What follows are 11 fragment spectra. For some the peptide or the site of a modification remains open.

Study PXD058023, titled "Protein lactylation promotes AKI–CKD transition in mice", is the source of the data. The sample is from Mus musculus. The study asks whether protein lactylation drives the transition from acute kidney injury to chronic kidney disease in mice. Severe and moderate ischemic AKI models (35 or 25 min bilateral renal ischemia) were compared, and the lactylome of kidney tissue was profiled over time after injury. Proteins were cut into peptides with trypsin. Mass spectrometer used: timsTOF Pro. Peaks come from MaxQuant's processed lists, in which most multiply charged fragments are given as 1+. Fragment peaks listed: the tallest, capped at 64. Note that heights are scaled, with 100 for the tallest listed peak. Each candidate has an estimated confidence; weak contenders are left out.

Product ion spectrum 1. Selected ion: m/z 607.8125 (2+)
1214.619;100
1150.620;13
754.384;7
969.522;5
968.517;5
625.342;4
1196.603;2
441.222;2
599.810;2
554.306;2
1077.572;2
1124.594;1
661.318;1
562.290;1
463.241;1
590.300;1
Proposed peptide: M(ox)VK(hib)EALHER, probability 40%; other, probability 60%
Assigned peaks: {"441.222": "y3+", "554.306": "y4+", "625.342": "y5+", "754.384": "y6+", "968.517": "y7+", "661.318": "b5+", "1214.619": "p+", "969.522": "y7+ M+1"}

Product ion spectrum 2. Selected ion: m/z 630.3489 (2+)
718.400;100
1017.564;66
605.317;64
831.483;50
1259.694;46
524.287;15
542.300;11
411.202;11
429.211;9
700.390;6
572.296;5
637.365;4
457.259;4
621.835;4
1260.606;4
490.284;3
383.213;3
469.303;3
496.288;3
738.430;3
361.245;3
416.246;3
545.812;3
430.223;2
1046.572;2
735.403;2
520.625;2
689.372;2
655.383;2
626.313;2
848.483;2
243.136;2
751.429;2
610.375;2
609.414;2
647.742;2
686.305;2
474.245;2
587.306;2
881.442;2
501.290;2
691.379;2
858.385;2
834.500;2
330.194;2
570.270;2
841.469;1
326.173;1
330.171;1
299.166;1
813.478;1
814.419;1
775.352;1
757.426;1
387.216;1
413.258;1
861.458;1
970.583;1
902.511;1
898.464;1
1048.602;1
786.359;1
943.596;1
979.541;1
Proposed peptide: ELWIIDEK(hib)K, probability 90%
Molecular formula: C59H94N12O18
Protein match: Electron transfer flavoprotein-ubiquinone oxidoreductase, mitochondrial (Etfdh, Q921G7)
Order not shown by the fragments: E1-L2, K8-K9
Assigned peaks: {"361.245": "y2+", "490.284": "y3+", "605.317": "y4+", "718.400": "y5+", "831.483": "y6+", "416.246": "y6++", "1017.564": "y7+", "243.136": "b2+", "429.211": "b3+", "542.300": "b4+", "655.383": "b5+", "587.306": "y4-H2O+", "700.390": "y5-H2O+", "813.478": "y6-H2O+", "411.202": "b3-H2O+", "524.287": "b4-H2O+", "637.365": "b5-H2O+", "881.442": "b7-H2O+", "621.835": "p-NH3++", "1259.694": "p+", "413.258": "int LWI", "572.296": "int IDEK(hib)"}

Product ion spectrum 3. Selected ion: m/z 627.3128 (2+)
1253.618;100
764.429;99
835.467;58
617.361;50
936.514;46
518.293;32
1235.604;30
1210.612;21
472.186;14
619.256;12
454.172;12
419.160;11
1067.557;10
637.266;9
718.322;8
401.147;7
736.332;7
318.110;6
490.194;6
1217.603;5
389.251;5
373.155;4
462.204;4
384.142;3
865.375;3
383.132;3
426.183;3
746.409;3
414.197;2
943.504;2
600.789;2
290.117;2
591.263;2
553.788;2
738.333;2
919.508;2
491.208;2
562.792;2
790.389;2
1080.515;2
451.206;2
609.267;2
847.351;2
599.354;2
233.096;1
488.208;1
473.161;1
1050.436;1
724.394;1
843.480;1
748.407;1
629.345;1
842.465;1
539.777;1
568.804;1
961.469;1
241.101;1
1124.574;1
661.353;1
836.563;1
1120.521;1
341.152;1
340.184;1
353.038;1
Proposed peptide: EGMTAFVEK(hib)R, probability 90%
Molecular formula: C54H88N14O18S
Protein match: Enoyl-CoA hydratase, mitochondrial (Echs1, Q8BH95)
Order not shown by the fragments: K9-R10
Assigned peaks: {"389.251": "y2+", "518.293": "y3+", "617.361": "y4+", "764.429": "y5+", "835.467": "y6+", "936.514": "y7+", "1067.557": "y8+", "1124.574": "y9+", "562.792": "y9++", "318.110": "b3+", "419.160": "b4+", "490.194": "b5+", "637.266": "b6+", "736.332": "b7+", "865.375": "b8+", "599.354": "y4-H2O+", "553.788": "y9-H2O++", "401.147": "b4-H2O+", "472.186": "b5-H2O+", "619.256": "b6-H2O+", "718.322": "b7-H2O+", "290.117": "a3+", "462.204": "a5+", "609.267": "a6+", "1253.618": "p+", "233.096": "int MT"}

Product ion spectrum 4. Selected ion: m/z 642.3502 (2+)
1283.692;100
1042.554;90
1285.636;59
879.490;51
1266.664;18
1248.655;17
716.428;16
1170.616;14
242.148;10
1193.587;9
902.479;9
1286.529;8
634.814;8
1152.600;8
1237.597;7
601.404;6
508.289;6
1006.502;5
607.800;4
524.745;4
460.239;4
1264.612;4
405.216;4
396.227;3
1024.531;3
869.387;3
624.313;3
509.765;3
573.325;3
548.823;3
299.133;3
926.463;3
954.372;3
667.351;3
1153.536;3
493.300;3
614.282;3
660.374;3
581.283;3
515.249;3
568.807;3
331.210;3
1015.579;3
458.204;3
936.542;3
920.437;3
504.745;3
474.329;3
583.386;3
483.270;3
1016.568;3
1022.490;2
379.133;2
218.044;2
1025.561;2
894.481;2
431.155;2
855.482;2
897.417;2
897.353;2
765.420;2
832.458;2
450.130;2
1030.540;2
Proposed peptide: LQYYDK(hib)VLR, probability 90%
Molecular formula: C60H94N14O17
Protein match: Nuclear pore complex protein Nup160 (Nup160, Q9Z0W3)
Order not shown by the fragments: K6-R9
Assigned peaks: {"601.404": "y4+", "716.428": "y5+", "879.490": "y6+", "1042.554": "y7+", "1170.616": "y8+", "242.148": "b2+", "405.216": "b3+", "1024.531": "y7-H2O+", "1152.600": "y8-H2O+", "1283.692": "p+"}

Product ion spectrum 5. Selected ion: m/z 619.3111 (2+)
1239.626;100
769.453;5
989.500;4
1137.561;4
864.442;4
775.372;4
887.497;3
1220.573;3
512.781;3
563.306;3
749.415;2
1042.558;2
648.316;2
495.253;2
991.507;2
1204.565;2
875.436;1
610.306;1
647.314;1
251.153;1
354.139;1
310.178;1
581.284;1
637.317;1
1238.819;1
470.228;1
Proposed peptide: TFK(hib)QHFESK, probability 40%; other, probability 60%
Assigned peaks: {"647.314": "y5+", "775.372": "y6+", "989.500": "y7+", "495.253": "y7++", "875.436": "b6+", "610.306": "p-H2O++"}

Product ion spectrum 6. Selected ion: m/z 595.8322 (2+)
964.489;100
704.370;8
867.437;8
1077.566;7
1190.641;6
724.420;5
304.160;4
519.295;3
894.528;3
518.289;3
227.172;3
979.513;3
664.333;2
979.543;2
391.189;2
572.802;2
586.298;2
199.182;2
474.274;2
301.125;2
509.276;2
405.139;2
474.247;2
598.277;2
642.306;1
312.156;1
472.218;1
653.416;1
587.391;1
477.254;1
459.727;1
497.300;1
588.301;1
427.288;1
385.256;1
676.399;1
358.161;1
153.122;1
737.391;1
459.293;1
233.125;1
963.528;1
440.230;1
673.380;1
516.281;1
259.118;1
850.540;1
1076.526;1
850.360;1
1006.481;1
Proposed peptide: LLPYWK(hib)ER, probability 90%
Molecular formula: C58H87N13O14
Protein match: Bisphosphoglycerate mutase (Bpgm, P15327)
Order not shown by the fragments: E7-R8
Assigned peaks: {"304.160": "y2+", "518.289": "y3+", "704.370": "y4+", "867.437": "y5+", "964.489": "y6+", "1077.566": "y7+", "227.172": "b2+", "673.380": "b5+", "199.182": "a2+"}

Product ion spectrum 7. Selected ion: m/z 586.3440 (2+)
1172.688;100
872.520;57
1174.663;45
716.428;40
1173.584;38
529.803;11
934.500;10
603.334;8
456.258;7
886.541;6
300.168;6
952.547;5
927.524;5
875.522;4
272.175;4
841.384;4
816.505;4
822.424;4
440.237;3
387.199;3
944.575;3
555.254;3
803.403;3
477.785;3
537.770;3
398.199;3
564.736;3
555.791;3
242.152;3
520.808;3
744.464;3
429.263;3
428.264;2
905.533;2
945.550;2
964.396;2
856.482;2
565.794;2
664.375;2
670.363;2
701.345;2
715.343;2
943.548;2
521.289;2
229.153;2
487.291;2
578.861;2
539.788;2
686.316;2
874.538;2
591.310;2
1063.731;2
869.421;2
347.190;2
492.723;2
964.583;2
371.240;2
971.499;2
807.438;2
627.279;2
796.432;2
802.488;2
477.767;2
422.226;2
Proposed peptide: LWGVIDVK(hib)R, probability 90%
Molecular formula: C55H90N14O14
Protein match: Cysteine and histidine-rich domain-containing protein 1 (Chordc1, Q9D1P4)
Order not shown by the fragments: G3-V4, D6-R9
Assigned peaks: {"603.334": "y4+", "716.428": "y5+", "872.520": "y7+", "529.803": "y8++", "300.168": "b2+", "456.258": "b4+", "371.240": "y2-H2O+", "521.289": "y8-NH3++", "272.175": "a2+", "428.264": "a4+"}

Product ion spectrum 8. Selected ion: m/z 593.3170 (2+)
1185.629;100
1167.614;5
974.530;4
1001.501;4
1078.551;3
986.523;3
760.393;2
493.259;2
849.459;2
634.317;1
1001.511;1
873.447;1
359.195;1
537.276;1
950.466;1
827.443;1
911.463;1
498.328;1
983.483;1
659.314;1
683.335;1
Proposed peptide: LAQK(hib)YHPDK, probability 40%; other, probability 60%
Assigned peaks: {"359.195": "y3+", "659.314": "y5+", "873.447": "y6+", "1001.501": "y7+", "827.443": "b6+", "1185.629": "p+"}

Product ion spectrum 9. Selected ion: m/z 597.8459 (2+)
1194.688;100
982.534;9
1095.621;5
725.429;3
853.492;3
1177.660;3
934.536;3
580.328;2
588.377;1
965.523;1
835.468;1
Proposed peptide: VLEQHK(hib)LNK, probability 85%; other, probability 15%
Molecular formula: C53H91N15O16
Protein match: Moesin (Msn, P26041)
Order not shown by the fragments: K6-L7, N8-K9
Assigned peaks: {"588.377": "y4+", "725.429": "y5+", "853.492": "y6+", "982.534": "y7+", "1095.621": "y8+", "934.536": "b7+", "1194.688": "p+"}

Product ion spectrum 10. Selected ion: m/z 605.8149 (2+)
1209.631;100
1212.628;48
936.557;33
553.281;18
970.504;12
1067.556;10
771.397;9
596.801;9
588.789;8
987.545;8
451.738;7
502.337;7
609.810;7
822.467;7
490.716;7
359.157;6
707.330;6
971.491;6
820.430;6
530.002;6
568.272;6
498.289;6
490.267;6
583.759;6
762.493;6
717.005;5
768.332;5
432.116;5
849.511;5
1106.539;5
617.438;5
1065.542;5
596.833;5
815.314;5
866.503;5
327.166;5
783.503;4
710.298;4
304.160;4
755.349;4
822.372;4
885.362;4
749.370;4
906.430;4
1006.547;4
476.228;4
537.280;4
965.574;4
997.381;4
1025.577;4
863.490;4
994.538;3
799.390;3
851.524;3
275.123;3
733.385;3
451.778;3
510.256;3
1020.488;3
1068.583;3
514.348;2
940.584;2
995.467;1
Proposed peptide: NC(cam)SSFLIK(hib)R, probability 35%; other, probability 65%
Assigned peaks: {"502.337": "y3+", "762.493": "y5+", "849.511": "y6+", "936.557": "y7+", "822.372": "b7+", "432.116": "b4-NH3+", "510.256": "b8-NH3++", "596.801": "p-H2O++"}

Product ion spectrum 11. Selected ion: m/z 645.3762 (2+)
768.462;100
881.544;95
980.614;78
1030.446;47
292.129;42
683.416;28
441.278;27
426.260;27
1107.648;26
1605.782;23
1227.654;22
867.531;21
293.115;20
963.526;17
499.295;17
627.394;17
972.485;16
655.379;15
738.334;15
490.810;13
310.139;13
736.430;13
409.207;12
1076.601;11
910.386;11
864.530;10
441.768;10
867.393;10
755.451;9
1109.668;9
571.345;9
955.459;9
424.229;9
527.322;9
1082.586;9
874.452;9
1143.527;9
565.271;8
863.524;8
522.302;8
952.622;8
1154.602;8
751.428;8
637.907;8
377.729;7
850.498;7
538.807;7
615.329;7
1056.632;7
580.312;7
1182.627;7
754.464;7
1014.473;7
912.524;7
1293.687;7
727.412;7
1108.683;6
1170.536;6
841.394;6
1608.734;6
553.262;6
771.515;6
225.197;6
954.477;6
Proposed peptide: LLQAQK(hib)LVQY, probability 90%
Molecular formula: C60H100N14O17
Protein match: Spectrin alpha chain, non-erythrocytic 1 (Sptan1, P16546)
Order not shown by the fragments: L1-Q5
Assigned peaks: {"310.139": "y2+", "409.207": "y3+", "522.302": "y4+", "736.430": "y5+", "768.462": "b6+", "881.544": "b7+", "441.278": "b7++", "980.614": "b8+", "490.810": "b8++", "1108.683": "b9+", "292.129": "y2-H2O+", "293.115": "y2-NH3+", "424.229": "y6-NH3++", "580.312": "y9-NH3++", "751.428": "b6-NH3+", "863.524": "b7-H2O+", "864.530": "b7-NH3+", "952.622": "a8+", "527.322": "int AQK(hib)L"}